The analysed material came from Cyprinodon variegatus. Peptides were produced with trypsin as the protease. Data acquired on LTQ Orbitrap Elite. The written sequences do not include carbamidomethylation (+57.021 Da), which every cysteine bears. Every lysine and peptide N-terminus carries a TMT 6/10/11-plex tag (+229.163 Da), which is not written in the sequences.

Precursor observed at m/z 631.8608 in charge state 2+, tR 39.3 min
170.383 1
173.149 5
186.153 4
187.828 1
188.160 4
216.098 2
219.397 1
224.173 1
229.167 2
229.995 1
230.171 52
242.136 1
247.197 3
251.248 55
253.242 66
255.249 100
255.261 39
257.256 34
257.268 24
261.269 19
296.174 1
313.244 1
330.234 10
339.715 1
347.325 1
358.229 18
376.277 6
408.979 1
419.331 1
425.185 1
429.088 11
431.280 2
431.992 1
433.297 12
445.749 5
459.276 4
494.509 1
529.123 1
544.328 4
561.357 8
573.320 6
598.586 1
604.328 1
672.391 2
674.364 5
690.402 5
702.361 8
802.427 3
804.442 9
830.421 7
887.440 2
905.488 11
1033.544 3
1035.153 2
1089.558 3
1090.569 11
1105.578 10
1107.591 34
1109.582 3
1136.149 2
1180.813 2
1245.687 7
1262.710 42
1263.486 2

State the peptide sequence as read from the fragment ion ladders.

The uncharged mass of the precursor at m/z 631.8608 (2+) is 1261.707 Da.

y ladder from the C-terminus, baseline water + proton = 19.018:
y1 376.277: +357.259 = K(+229.16)
y2 433.297: +57.020 = G
y3 561.357: +128.060 = Q
y4 690.402: +129.045 = E
y5 804.442: +114.040 = N
y6 905.488: +101.046 = T
What remains between the final y ion and the whole peptide (MH+)? 357.23 = Q with the terminal +229.16

b-ion ladder, read starting at the N-terminus, from a single proton (1.007):
b1 358.229: +357.222 = Q with the terminal +229.16
b2 459.276: +101.047 = T
b3 573.320: +114.044 = N
b4 702.361: +129.041 = E
b5 830.421: +128.060 = Q
b6 887.440: +57.019 = G
MH+ minus water minus the last b ion: 357.26 = K(+229.16)

matched_peptide = QTNEQGK; calculated_mass = 1261.703 Da.

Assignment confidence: 99%
Identified fragments:
  230.171 intact tag
  330.234 a1
  358.229 b1
  376.277 y1
  431.280 a2
  433.297 y2
  459.276 b2
  544.328 y3-NH3
  561.357 y3
  573.320 b3
  672.391 y4-H2O
  674.364 a4
  690.402 y4
  702.361 b4
  802.427 a5
  804.442 y5
  830.421 b5
  887.440 b6
  905.488 y6
  1262.710 prec